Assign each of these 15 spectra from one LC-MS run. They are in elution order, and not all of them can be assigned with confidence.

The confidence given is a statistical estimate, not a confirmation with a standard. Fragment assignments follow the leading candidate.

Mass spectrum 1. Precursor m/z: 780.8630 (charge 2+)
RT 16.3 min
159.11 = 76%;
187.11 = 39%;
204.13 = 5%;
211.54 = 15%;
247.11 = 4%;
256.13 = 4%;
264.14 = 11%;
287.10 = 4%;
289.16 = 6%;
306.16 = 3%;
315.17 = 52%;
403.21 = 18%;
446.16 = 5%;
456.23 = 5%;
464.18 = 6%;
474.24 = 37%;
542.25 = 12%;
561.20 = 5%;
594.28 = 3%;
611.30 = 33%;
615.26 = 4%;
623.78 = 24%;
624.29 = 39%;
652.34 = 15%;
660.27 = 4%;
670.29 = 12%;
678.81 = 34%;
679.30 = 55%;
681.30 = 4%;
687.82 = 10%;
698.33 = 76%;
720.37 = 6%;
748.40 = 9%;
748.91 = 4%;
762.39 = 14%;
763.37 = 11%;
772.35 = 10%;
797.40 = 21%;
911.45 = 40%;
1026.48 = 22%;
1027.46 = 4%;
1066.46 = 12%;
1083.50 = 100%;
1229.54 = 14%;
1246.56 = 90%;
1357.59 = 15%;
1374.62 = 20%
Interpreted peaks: 159.11 is a2 | 187.11 is b2 | 287.10 is int. GN[Deamidated]N | 289.16 is y2 | 315.17 is b3 | 403.21 is y3 | 456.23 is y8 2+ | 464.18 is int. QYGN[Deamidated] | 474.24 is y4 | 542.25 is y10 2+ | 594.28 is y5-NH3 | 611.30 is y5 | 623.78 is y11 2+ | 678.81 is y12-H2O 2+ | 679.30 is y12-NH3 2+ | 681.30 is y6-NH3 | 687.82 is y12 2+ | 698.33 is y6 | 772.35 is parent-NH3 2+ | 797.40 is y7 | 911.45 is y8 | 1026.48 is y9 | 1066.46 is y10-NH3 | 1083.50 is y10 | 1229.54 is y11-NH3 | 1246.56 is y11 | 1357.59 is y12-NH3 | 1374.62 is y12
Assignment: SVQYGN[Deamidated]NVSHANNR
ID confidence: high
Precursor error: +2.4 ppm
Cleavages seen: 11 of 13
From protein: Large ribosomal subunit protein bL28 (rpmB, Q57AP2)
Precursor neutral mass: 1559.711 Da

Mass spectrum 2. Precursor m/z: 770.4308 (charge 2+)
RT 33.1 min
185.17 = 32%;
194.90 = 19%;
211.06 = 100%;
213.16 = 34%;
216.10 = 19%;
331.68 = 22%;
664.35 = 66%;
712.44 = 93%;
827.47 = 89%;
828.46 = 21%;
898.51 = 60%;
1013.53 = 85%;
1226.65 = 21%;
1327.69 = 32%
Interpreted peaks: 185.17 is a2 | 213.16 is b2 | 216.10 is int. TGG | 664.35 is y13 2+ | 712.44 is y6 | 827.47 is y7 | 898.51 is y8 | 1013.53 is y9 | 1226.65 is y12 | 1327.69 is y13
Assignment: VLTGGVDAN[Deamidated]ALQRPK
ID confidence: fairly high
Precursor error: +3.5 ppm
Cleavages seen: 6 of 14
From protein: Transcription termination factor Rho (rho, Q57AJ4)
Precursor neutral mass: 1538.847 Da

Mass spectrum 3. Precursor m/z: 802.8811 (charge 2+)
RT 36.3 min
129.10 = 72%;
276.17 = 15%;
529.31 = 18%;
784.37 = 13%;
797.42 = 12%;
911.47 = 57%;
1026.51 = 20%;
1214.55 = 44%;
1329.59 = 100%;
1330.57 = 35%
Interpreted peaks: 276.17 is b2 | 529.31 is y5 | 797.42 is y8 | 911.47 is y10 | 1026.51 is y11 | 1214.55 is y13 | 1329.59 is y14
Assignment: FKN[Deamidated]GMDGGPGNPLGSR
ID confidence: fairly high
Precursor error: +4.0 ppm
Cleavages seen: 6 of 15
From protein: L,D-TPase catalytic domain-containing protein (BruAb1_1142, Q57D03)
Precursor neutral mass: 1603.748 Da

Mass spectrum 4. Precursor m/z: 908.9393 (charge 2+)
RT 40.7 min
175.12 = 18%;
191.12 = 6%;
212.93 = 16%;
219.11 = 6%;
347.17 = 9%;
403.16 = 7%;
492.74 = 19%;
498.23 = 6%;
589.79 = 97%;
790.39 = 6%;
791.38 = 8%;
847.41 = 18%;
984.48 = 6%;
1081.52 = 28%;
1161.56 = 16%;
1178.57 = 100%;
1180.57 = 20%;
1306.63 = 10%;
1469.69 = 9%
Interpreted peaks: 175.12 is y1 | 191.12 is a2 | 219.11 is b2 | 347.17 is b3 | 492.74 is y10 2+ | 589.79 is y12 2+ | 790.39 is y8 | 847.41 is y9 | 984.48 is y10 | 1081.52 is y11 | 1161.56 is y12-NH3 | 1178.57 is y12 | 1306.63 is y14 | 1469.69 is y15
Assignment: AFQYGAPPHGGMAAGIDR isolated at M+1
ID confidence: high
Cleavages seen: 9 of 17
From protein: Aspartate--tRNA(Asp/Asn) ligase (aspS, Q57DZ8)
Precursor neutral mass: 1815.864 Da (M+1 peak)

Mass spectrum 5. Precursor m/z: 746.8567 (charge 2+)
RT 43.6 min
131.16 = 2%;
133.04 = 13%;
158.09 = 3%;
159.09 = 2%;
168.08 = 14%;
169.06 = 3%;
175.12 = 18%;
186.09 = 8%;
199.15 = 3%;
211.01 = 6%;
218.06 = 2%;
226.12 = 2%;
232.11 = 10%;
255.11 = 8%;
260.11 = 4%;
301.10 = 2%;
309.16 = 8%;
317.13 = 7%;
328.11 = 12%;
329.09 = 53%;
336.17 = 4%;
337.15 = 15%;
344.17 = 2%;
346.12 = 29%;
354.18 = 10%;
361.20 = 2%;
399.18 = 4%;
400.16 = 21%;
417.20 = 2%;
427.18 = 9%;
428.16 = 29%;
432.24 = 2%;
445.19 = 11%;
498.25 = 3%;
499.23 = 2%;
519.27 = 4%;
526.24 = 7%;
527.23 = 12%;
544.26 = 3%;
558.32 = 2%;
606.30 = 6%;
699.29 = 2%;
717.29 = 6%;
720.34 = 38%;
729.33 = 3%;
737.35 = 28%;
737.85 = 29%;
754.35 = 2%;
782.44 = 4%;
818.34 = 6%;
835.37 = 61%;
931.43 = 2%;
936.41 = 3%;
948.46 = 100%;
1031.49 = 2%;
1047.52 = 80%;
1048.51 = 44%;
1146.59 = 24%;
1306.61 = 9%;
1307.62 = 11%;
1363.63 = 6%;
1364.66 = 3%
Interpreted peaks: 133.04 is C(cam) immonium | 158.09 is a2 | 159.09 is W immonium | 168.08 is b2-H2O | 169.06 is b2-NH3 | 175.12 is y1 | 186.09 is b2 | 199.15 is int. VV | 218.06 is int. GC[Carbamidomethyl] | 232.11 is int. C[Carbamidomethyl]V-CO | 260.11 is int. C[Carbamidomethyl]V | 317.13 is int. GC[Carbamidomethyl]V | 328.11 is b3-H2O | 329.09 is b3-NH3 | 344.17 is y2-NH3 | 346.12 is b3 | 427.18 is b4-H2O | 428.16 is b4-NH3 | 432.24 is y3 | 445.19 is b4 | 519.27 is y4 | 526.24 is b5-H2O | 527.23 is b5-NH3 | 544.26 is b5 | 606.30 is y5 | 720.34 is y6 | 737.35 is parent-H2O 2+ | 737.85 is parent-NH3 2+ | 754.35 is b7-H2O | 818.34 is y7-NH3 | 835.37 is y7 | 931.43 is y8-NH3 | 948.46 is y8 | 1047.52 is y9 | 1146.59 is y10 | 1306.61 is y11 | 1307.62 is y11 isotope
Assignment: QGC[Carbamidomethyl]VVIDNSSAWR isolated at M+1
ID confidence: high
Cleavages seen: 10 of 12
From protein: Aspartate-semialdehyde dehydrogenase (asd, Q579A8)
Precursor neutral mass: 1491.699 Da (M+1 peak)

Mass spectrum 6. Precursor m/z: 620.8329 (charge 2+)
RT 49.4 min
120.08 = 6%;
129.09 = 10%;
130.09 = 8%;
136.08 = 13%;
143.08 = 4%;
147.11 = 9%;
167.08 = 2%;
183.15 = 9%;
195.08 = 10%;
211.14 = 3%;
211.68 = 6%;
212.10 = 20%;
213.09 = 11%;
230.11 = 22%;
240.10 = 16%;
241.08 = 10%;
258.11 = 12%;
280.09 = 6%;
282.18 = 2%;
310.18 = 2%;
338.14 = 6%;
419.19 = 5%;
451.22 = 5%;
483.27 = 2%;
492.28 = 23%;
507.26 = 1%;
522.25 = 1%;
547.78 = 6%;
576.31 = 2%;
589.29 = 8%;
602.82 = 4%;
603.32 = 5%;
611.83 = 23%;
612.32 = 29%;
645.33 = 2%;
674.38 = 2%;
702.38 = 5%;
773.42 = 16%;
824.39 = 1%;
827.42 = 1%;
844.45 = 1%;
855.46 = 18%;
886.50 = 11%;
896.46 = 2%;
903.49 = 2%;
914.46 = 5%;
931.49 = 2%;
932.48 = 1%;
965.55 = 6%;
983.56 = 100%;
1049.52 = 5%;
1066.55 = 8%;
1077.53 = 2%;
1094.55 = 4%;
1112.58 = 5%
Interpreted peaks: no assignments
Assignment: unassigned
Precursor neutral mass: 1239.651 Da

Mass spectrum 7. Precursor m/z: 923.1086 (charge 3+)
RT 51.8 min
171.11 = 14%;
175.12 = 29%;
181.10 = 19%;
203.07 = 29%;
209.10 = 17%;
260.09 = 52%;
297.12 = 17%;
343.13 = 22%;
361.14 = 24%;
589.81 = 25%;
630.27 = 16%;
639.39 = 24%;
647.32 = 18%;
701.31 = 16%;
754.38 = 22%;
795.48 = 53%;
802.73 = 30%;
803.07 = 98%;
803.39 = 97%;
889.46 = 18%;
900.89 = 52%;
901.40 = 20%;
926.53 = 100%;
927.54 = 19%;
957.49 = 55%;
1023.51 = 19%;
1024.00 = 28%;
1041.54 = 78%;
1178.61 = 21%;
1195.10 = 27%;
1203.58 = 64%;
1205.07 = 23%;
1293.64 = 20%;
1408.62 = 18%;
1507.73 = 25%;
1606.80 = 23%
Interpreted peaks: 171.11 is int. AV | 175.12 is y1 | 203.07 is b2 | 209.10 is int. HA | 260.09 is b3 | 343.13 is b4-H2O | 361.14 is b4 | 589.81 is y10 2+ | 630.27 is int. PTYMH | 639.39 is y5 | 647.32 is y11 2+ | 701.31 is int. PTYMHA | 754.38 is y13 2+ | 795.48 is y7 | 926.53 is y8 | 957.49 is y17 2+ | 1041.54 is y9 | 1178.61 is y10 | 1203.58 is y21 2+ | 1293.64 is y11 | 1507.73 is y13 | 1606.80 is y14
Assignment: SDGTPTYMHAVVVDDHDMGVTHIIR isolated at M+1
ID confidence: high
Cleavages seen: 13 of 24
From protein: Glutamate--tRNA ligase 2 (gltX2, Q57CZ2)
Precursor neutral mass: 2766.304 Da (M+1 peak)

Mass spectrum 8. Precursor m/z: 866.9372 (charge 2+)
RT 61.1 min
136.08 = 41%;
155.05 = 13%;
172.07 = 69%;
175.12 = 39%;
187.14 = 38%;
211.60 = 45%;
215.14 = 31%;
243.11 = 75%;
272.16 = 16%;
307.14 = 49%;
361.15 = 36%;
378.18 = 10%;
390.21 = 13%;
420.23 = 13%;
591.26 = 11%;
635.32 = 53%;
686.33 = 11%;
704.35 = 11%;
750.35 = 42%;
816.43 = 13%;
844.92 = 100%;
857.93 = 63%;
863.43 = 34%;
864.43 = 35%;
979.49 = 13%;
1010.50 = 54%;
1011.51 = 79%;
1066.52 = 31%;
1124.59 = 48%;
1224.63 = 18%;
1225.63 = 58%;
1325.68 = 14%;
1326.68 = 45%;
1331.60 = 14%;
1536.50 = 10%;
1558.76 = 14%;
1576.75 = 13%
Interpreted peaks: 136.08 is Y immonium | 155.05 is b2-NH3 | 172.07 is b2 | 243.11 is b3 | 307.14 is y2 | 420.23 is y3 | 635.32 is y5 | 750.35 is y6 | 863.43 is y7 | 864.43 is y7 isotope | 1010.50 is y8 | 1011.51 is y8 isotope | 1224.63 is y10 | 1225.63 is y10 isotope | 1325.68 is y11 | 1326.68 is y11 isotope
Assignment: GNAYTTLFIDSQIC[Carbamidomethyl]K isolated at M+2
ID confidence: fairly high
Cleavages seen: 10 of 14
From protein: Nitrous-oxide reductase (nosZ, Q576Z2)
Precursor neutral mass: 1731.860 Da (M+2 peak)

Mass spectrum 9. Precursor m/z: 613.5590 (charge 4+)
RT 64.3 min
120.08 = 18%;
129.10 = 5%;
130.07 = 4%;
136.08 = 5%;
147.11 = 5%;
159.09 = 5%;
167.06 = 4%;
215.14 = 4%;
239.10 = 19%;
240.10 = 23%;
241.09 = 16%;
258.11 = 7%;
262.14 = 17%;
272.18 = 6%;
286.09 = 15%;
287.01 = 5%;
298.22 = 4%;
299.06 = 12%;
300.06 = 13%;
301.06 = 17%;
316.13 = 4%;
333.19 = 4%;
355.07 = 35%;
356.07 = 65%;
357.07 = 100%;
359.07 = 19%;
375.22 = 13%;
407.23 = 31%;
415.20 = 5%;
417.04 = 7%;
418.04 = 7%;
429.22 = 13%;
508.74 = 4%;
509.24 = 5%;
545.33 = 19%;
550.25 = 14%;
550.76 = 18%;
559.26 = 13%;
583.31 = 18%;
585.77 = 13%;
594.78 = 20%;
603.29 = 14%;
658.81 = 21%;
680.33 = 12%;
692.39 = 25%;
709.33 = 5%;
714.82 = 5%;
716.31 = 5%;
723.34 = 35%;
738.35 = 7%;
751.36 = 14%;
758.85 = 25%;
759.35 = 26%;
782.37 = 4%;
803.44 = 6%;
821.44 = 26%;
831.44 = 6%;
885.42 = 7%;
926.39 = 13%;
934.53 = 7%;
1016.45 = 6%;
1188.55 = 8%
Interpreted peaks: 120.08 is F immonium | 129.10 is y1-H2O | 147.11 is y1 | 215.14 is b2 | 262.14 is y2 | 375.22 is y3 | 508.74 is b8 2+ | 509.24 is b8 2+ isotope | 545.33 is y5 | 550.25 is b9-H2O 2+ | 550.76 is b9-H2O 2+ isotope | 559.26 is b9 2+ | 585.77 is b10-H2O 2+ | 594.78 is b10 2+ | 658.81 is b11 2+ | 692.39 is y6 | 714.82 is b12-NH3 2+ | 723.34 is b12 2+ | 738.35 is b6 | 758.85 is b13 2+ | 759.35 is b13 2+ isotope | 803.44 is y7-H2O | 821.44 is y7 | 885.42 is b7 | 934.53 is y8 | 1188.55 is b10
Assignment: TLDRDHFMTAQEALEFGLIDK isolated at M+1
ID confidence: high
Cleavages seen: 15 of 20
From protein: ATP-dependent Clp protease proteolytic subunit (clpP, Q9L7X6)
Precursor neutral mass: 2450.207 Da (M+1 peak)

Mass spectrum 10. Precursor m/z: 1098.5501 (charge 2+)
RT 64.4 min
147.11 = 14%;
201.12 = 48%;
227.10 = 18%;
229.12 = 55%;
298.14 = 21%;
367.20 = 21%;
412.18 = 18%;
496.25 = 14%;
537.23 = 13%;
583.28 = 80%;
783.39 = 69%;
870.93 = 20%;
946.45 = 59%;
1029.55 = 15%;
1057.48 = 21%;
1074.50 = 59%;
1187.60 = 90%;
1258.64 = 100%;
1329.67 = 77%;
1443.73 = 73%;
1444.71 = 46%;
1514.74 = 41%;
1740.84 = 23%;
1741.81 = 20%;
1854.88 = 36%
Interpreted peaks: 147.11 is y1 | 201.12 is a2 | 227.10 is int. PE | 229.12 is b2 | 298.14 is int. PEA | 367.20 is y3 | 412.18 is int. PEAN | 496.25 is y4 | 583.28 is y5 | 783.39 is y7 | 870.93 is y16 2+ | 946.45 is y8 | 1057.48 is y9-NH3 | 1074.50 is y9 | 1187.60 is y10 | 1258.64 is y11 | 1329.67 is y12 | 1443.73 is y13 | 1514.74 is y14 | 1740.84 is y16 | 1854.88 is y18
Assignment: DILGGPEANAALQYSISEGYK
ID confidence: high
Precursor error: +5.0 ppm
Cleavages seen: 15 of 20
From protein: Aminotransferase, class I (BruAb1_1374, Q57CC9)
Precursor neutral mass: 2195.086 Da

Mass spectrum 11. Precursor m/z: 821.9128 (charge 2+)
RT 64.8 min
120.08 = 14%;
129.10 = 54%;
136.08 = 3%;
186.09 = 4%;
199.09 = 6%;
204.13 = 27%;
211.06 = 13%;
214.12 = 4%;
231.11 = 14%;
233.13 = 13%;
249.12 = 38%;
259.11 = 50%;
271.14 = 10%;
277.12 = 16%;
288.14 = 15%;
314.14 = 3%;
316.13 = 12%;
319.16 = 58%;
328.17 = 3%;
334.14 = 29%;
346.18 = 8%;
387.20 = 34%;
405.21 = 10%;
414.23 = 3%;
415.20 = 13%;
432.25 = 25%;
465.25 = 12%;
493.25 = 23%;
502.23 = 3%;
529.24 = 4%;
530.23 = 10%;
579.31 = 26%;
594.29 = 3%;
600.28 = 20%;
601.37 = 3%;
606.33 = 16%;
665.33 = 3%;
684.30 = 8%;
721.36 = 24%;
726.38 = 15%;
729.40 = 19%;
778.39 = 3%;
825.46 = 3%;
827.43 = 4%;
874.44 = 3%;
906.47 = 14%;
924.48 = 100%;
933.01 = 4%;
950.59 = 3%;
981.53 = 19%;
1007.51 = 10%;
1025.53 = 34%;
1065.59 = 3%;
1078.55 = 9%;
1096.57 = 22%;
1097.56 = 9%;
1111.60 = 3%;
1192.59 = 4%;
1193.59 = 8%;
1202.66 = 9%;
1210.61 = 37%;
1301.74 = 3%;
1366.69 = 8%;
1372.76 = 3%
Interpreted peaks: 120.08 is F immonium | 129.10 is y1-H2O | 186.09 is int. NA | 204.13 is y2 | 214.12 is int. VN | 249.12 is a2 | 259.11 is b2-H2O | 271.14 is int. GVN | 277.12 is b2 | 316.13 is b3-H2O | 319.16 is y3 | 328.17 is int. PTF-H2O | 334.14 is b3 | 346.18 is int. PTF | 405.21 is y7-H2O 2+ | 414.23 is y4-H2O | 415.20 is b4-H2O | 432.25 is y4 | 493.25 is int. PTFF | 529.24 is b5-H2O | 530.23 is b5-NH3 | 579.31 is y5 | 600.28 is b6-H2O | 606.33 is int. PTFFI | 721.36 is int. PTFFIN[Deamidated] | 726.38 is y6 | 827.43 is y7 | 906.47 is y8-H2O | 924.48 is y8 | 1025.53 is y9 | 1078.55 is y10-H2O | 1096.57 is y10 | 1193.59 is y11-NH3 | 1210.61 is y11 | 1366.69 is y13
Assignment: EFGVNATPTFFIN[Deamidated]GK
ID confidence: high
Precursor error: +4.4 ppm
Cleavages seen: 12 of 14
From protein: Twin-arginine translocation signal domain protein (BruAb1_0518, Q57EM5)
Precursor neutral mass: 1641.811 Da

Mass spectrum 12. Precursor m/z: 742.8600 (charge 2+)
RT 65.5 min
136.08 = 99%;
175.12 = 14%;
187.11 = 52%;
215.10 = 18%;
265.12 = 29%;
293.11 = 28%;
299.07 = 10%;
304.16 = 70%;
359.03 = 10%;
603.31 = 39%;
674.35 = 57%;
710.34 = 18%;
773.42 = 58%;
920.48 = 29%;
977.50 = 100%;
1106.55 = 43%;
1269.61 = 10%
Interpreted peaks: 136.08 is Y immonium | 175.12 is y1 | 187.11 is a2 | 215.10 is b2 | 265.12 is int. YE-CO | 293.11 is int. YE | 304.16 is y2 | 603.31 is y5 | 674.35 is y6 | 773.42 is y7 | 920.48 is y8 | 977.50 is y9 | 1106.55 is y10 | 1269.61 is y11
Assignment: DVYEGFVAAIDER isolated at M+1
ID confidence: high
Cleavages seen: 9 of 12
From protein: Tim44-like domain-containing protein (BruAb1_2049, Q57AI4)
Precursor neutral mass: 1483.705 Da (M+1 peak)

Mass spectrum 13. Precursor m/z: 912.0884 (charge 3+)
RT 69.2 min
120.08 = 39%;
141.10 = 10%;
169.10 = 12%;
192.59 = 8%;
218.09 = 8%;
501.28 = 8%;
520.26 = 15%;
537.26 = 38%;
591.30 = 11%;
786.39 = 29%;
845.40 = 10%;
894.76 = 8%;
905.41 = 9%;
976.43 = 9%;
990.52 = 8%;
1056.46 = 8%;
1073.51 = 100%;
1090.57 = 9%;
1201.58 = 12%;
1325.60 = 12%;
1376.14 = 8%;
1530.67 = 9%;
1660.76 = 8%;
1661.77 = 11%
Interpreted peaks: 120.08 is F immonium | 141.10 is int. PA-CO | 169.10 is int. PA | 520.26 is y4 | 537.26 is y10 2+ | 591.30 is y5 | 905.41 is y8 | 976.43 is y18-NH3 2+ | 1073.51 is y10 | 1325.60 is b12 | 1660.76 is b15
Assignment: GFNVLHPMGWDAFGMPAENAAMQNK isolated at M+1
ID confidence: low
Precursor neutral mass: 2733.243 Da (M+1 peak)

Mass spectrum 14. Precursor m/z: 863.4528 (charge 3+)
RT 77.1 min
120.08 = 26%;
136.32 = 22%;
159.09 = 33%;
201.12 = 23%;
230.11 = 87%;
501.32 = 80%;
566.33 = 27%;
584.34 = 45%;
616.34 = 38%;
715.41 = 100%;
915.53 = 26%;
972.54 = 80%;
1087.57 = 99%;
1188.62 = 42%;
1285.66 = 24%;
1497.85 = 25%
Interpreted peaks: 120.08 is F immonium | 159.09 is W immonium | 201.12 is a2 | 501.32 is y5 | 566.33 is b5-H2O | 584.34 is b5 | 616.34 is y6 | 715.41 is y7 | 915.53 is y9 | 972.54 is y10 | 1087.57 is y11 | 1188.62 is y12 | 1285.66 is y13-H2O
Assignment: DLNKLPIWSFADTN[Deamidated]GSLVDGLGVR
ID confidence: fairly high
Precursor error: +3.2 ppm
Cleavages seen: 8 of 23
From protein: Alkyl hydroperoxide reductase C (ahpC, Q578J3)
Precursor neutral mass: 2587.337 Da

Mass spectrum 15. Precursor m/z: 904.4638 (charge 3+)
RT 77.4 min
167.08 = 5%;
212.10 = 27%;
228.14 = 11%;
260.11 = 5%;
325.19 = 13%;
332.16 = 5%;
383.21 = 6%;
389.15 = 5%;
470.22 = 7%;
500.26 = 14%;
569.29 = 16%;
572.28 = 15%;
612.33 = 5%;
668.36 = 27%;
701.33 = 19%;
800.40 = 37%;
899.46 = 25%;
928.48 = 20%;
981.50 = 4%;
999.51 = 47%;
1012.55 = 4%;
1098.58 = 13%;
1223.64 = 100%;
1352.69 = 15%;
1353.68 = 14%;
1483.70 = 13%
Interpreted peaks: 212.10 is int. PN | 228.14 is int. VQ | 260.11 is int. QM | 325.19 is int. PNL | 332.16 is int. PYA | 389.15 is int. QME | 470.22 is int. PGLSD | 569.29 is b6 | 572.28 is y4 | 612.33 is y10 2+ | 668.36 is b7 | 701.33 is y5 | 800.40 is y6 | 899.46 is y7 | 928.48 is b9 | 981.50 is b10-H2O | 999.51 is b10 | 1012.55 is y8 | 1098.58 is b11 | 1223.64 is y10 | 1352.69 is y11 | 1483.70 is y12
Assignment: VPGLSDVPYAVQMEPNLVVEFYSR isolated at M+2
ID confidence: high
Cleavages seen: 13 of 23
From protein: Small ribosomal subunit protein uS4 (rpsD, Q57DS5)
Precursor neutral mass: 2710.370 Da (M+2 peak)

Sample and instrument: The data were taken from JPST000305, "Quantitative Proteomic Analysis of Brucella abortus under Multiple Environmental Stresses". Source species: Brucella abortus. Enzyme: trypsin. The data come from Q Exactive.